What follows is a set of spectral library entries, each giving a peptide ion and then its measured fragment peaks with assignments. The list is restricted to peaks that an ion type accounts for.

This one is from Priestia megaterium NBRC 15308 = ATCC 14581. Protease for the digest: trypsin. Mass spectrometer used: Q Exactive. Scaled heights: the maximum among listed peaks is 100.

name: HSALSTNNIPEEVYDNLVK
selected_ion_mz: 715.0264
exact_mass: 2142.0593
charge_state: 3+
mz_values: [225.098,278.125,296.136,356.146,381.224,404.682,409.218,413.201,455.212,473.306,478.239,693.334,711.342,733.302,751.398,807.382,808.365,825.388,938.480,979.508,1205.607]
intensity_values: [44.1,18.2,29.8,51.2,18.6,19.6,63.3,17.3,16.8,35.7,40.8,13.4,36.9,16.9,20.9,21.8,30.3,100.0,19.8,18.2,67.5]
ann: ["b(2)","b(3)-H2O","b(3)","int PEE","a(4)","b(8)-NH3++","b(4)","b(8)++","int PEEV","y(4)","b(5)-H2O","b(7)-H2O","b(7)","int PEEVYD","y(6)","b(8)-H2O","b(8)-NH3","b(8)","b(9)","y(8)","y(10)"]
Estimated probability: 0.99